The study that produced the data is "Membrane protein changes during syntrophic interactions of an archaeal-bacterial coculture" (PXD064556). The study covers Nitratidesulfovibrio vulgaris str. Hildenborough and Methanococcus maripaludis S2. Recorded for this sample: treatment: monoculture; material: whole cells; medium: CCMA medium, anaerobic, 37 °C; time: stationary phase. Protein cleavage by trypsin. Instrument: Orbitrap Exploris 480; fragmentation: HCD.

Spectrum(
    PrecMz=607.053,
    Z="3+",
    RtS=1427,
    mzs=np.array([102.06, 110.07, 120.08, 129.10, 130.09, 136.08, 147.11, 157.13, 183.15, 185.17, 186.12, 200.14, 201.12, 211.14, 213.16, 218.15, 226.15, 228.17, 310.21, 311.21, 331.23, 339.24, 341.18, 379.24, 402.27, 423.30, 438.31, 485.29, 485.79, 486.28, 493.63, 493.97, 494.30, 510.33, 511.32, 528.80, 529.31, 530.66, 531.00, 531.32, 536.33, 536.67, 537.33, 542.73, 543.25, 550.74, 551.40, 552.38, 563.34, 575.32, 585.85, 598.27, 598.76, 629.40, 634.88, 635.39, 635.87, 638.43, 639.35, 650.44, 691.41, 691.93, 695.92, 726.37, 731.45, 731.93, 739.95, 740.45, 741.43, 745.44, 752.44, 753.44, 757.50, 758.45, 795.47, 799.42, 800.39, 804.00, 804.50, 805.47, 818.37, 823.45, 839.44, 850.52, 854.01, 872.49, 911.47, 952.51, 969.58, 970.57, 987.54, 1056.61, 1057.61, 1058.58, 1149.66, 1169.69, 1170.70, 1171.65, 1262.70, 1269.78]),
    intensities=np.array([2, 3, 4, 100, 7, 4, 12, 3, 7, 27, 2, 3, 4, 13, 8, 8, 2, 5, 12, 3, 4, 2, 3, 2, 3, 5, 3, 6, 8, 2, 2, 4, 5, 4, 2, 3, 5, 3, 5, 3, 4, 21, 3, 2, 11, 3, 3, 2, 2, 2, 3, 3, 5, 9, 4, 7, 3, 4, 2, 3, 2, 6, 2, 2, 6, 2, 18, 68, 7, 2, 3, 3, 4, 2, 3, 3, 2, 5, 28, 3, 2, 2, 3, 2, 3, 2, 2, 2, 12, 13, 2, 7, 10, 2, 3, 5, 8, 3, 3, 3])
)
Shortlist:
1. LVKPLVLSPDKGAVALAK, probability 0.99
PTMs: none
Monoisotopic mass: 1818.1343 Da
Bonds covered: 13 of 17
Marked peaks: 147.11: y1; 218.15: y2; 331.23: y3; 402.27: y4; 629.40: y7; 757.50: y8; 379.24: y8(2+); 969.58: y10; 485.29: y10(2+); 1056.61: y11; 528.80: y11(2+); 1169.69: y12; 634.88: y13(2+); 739.95: y15(2+); 804.00: y16(2+); 536.33: y16(3+); 213.16: b2; 438.31: b4; 551.40: b5; 129.10: y1-H2O; 130.09: y1-NH3; 200.14: y2-H2O; 201.12: y2-NH3; 740.45: y8-NH3; 731.45: y15-NH3(2+); 795.47: y16-NH3(2+); 211.14: b4-NH3(2+); 185.17: a2; 310.21: int(PLV); 423.30: int(PLVL); 510.33: int(PLVLS); 970.57: y10 13C